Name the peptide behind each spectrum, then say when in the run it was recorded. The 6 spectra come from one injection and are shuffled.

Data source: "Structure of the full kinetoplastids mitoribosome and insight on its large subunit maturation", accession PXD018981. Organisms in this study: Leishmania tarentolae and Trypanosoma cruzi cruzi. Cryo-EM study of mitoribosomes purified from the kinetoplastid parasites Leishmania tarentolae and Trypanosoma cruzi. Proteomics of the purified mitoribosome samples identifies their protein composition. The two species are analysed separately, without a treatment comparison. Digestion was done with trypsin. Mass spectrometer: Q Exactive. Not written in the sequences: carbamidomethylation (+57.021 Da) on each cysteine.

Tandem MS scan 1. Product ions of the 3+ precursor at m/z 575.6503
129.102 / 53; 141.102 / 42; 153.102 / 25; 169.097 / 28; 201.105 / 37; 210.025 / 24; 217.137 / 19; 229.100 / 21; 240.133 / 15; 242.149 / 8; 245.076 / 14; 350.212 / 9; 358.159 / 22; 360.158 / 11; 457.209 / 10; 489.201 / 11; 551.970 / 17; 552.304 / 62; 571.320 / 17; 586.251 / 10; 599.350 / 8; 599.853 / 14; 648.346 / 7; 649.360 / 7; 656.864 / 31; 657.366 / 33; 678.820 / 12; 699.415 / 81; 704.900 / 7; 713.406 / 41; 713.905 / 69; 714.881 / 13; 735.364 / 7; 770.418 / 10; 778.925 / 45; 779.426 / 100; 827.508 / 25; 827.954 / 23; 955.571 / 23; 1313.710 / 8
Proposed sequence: APMIDELQKPLRGEK
Assignment confidence: 99%
Alternatives: none found
Fragment assignments:
* 699.415 = y(6)
* 713.905 = y(12)^2 iso1
* 129.102 = y(1)-H2O
* 778.925 = y(13)^2
* 141.102 = a(2)
* 713.406 = y(12)^2
* 657.366 = y(11)^2 iso1
* 656.864 = y(11)^2
* 169.097 = b(2)
* 827.508 = y(7)
* 955.571 = y(8)
* 358.159 = int(IDE)
* 551.970 = y(14)^3
* 360.158 = int(MID)
* 489.201 = int(MIDE)
* 586.251 = int(PMIDE)
* 457.209 = int(PMID)
* 770.418 = y(13)-NH3^2
* 350.212 = y(6)^2
* 599.350 = y(10)^2
* 648.346 = y(11)-NH3^2
tR = 81.0 min

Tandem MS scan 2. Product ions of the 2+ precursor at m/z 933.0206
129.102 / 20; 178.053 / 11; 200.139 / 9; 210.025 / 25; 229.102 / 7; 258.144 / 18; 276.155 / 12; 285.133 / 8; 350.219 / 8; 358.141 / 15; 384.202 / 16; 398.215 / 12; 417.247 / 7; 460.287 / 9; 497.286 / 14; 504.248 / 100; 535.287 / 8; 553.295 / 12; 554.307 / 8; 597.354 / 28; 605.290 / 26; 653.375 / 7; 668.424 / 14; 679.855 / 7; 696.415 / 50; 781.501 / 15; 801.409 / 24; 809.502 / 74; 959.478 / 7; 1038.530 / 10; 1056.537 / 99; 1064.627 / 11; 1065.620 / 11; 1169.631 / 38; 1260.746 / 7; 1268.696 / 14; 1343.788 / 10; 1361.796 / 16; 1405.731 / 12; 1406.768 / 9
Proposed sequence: AKLFHVIPGTPVTPMEK
Assignment confidence: 99%
Alternatives: none found
Fragment assignments:
* 504.248 = y(4)
* 1056.537 = y(10)
* 809.502 = b(7)
* 696.415 = b(6)
* 1169.631 = y(11)
* 597.354 = b(5)
* 605.290 = y(5)
* 801.409 = y(7)
* 129.102 = y(1)-H2O
* 258.144 = y(2)-H2O
* 1361.796 = b(13)
* 384.202 = int(FHV)
* 358.141 = int(PME)
* 668.424 = a(6)
* 497.286 = int(LFHV)
* 1268.696 = y(12)
* 553.295 = int(PGTPVT)
* 1405.731 = y(13)
* 276.155 = y(2)
* 398.215 = int(LFH)
* 1064.627 = b(10)
* 1038.530 = y(10)-H2O
* 1343.788 = b(13)-H2O
* 460.287 = b(4)
* 200.139 = b(2)
* 350.219 = int(HVI)
* 285.133 = int(FH)
* 1260.746 = b(12)
* 959.478 = y(9)
* 229.102 = int(PM)
tR = 95.1 min

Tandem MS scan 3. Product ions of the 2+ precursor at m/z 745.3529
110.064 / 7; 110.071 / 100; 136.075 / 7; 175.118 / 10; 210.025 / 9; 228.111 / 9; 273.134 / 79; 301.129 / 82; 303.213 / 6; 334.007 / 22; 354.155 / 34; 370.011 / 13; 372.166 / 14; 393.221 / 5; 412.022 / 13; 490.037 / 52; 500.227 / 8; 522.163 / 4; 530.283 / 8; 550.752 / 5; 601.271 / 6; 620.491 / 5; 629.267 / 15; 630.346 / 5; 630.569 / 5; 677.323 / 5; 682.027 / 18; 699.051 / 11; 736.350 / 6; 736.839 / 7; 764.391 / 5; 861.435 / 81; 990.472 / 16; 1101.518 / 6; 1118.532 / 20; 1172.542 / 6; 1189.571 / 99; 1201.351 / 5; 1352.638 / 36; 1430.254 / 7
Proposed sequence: HYAQEPAYHAFR
Assignment confidence: 99%
Alternatives: none found
Fragment assignments:
* 110.071 = immonium H
* 1189.571 = y(10)
* 301.129 = b(2)
* 861.435 = y(7)
* 273.134 = a(2)
* 1352.638 = y(11)
* 354.155 = b(3)-H2O
* 1118.532 = y(9)
* 990.472 = y(8)
* 629.267 = b(5)
* 372.166 = b(3)
* 175.118 = y(1)
* 500.227 = b(4)
* 530.283 = y(4)
* 736.839 = precursor-NH3^2
* 136.075 = immonium Y
* 601.271 = a(5)
* 1172.542 = y(10)-NH3
* 1101.518 = y(9)-NH3
* 736.350 = precursor-H2O^2
* 393.221 = y(3)
tR = 57.5 min

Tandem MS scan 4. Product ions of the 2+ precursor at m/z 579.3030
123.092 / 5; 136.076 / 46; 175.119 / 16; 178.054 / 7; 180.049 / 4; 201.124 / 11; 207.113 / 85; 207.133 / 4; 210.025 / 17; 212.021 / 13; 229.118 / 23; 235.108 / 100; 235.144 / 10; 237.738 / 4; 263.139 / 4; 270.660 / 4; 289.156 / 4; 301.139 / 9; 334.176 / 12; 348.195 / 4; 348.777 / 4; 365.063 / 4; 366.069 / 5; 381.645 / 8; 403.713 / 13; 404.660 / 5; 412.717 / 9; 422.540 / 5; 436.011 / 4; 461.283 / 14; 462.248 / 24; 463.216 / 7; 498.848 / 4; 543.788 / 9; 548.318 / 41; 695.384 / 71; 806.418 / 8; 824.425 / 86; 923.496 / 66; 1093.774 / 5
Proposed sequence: AYVEFSASKR
Assignment confidence: 99%
Alternatives: none found
Fragment assignments:
* 235.108 = b(2)
* 824.425 = y(7)
* 207.113 = a(2)
* 695.384 = y(6)
* 923.496 = y(8)
* 136.076 = immonium Y
* 548.318 = y(5)
* 462.248 = y(8)^2
* 229.118 = int(VE)
* 175.119 = y(1)
* 461.283 = y(4)
* 403.713 = y(7)-H2O^2
* 334.176 = b(3)
* 201.124 = int(VE-CO)
* 235.144 = int(YV-CO)
* 412.717 = y(7)^2
* 543.788 = y(9)^2
* 806.418 = y(7)-H2O
* 463.216 = b(4)
* 348.195 = y(6)^2
* 263.139 = int(YV)
tR = 53.4 min

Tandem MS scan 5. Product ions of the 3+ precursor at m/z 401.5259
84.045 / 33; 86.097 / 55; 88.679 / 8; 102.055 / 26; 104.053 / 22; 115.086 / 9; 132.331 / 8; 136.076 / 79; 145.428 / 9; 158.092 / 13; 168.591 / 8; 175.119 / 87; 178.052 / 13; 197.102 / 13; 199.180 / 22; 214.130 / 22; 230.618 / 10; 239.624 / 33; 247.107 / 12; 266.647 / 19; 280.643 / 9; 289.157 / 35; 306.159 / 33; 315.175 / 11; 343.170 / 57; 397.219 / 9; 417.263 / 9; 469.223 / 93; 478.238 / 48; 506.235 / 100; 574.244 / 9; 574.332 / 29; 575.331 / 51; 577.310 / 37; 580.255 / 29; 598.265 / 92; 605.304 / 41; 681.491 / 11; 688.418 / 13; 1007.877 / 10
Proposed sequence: GREYVEYMR
Assignment confidence: 99%
Alternatives: none found
Fragment assignments:
* 506.235 = b(4)
* 469.223 = y(3)
* 598.265 = y(4)
* 175.119 = y(1)
* 136.076 = immonium Y
* 343.170 = b(3)
* 478.238 = a(4)
* 605.304 = b(5)
* 577.310 = a(5)
* 84.045 = immonium E-H2O
* 306.159 = y(2)
* 580.255 = y(4)-H2O
* 102.055 = immonium E
* 104.053 = immonium M
* 214.130 = b(2)
* 158.092 = y(1)-NH3
* 197.102 = b(2)-NH3
* 315.175 = a(3)
tR = 60.6 min

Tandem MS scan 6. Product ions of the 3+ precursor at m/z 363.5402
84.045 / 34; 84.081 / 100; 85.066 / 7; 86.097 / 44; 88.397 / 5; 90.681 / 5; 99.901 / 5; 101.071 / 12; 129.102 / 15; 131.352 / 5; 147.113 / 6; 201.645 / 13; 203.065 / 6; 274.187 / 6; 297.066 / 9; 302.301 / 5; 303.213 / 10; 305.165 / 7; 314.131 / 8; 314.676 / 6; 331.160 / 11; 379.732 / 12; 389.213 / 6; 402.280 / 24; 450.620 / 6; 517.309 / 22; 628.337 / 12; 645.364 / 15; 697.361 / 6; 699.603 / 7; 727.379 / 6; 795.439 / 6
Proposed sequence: KSDIQDVRK
Assignment confidence: 99%
Alternatives: none found
Fragment assignments:
* 84.081 = immonium K-NH3
* 86.097 = immonium L/I
* 84.045 = immonium Q-NH3
* 402.280 = y(3)
* 517.309 = y(4)
* 645.364 = y(5)
* 129.102 = y(1)-H2O
* 201.645 = y(3)^2
* 379.732 = y(6)^2
* 628.337 = y(5)-NH3
* 101.071 = immonium Q
* 331.160 = b(3)
* 303.213 = y(2)
* 314.131 = b(3)-NH3
* 147.113 = y(1)
* 314.676 = y(5)-NH3^2
* 203.065 = int(SD)
tR = 14.1 min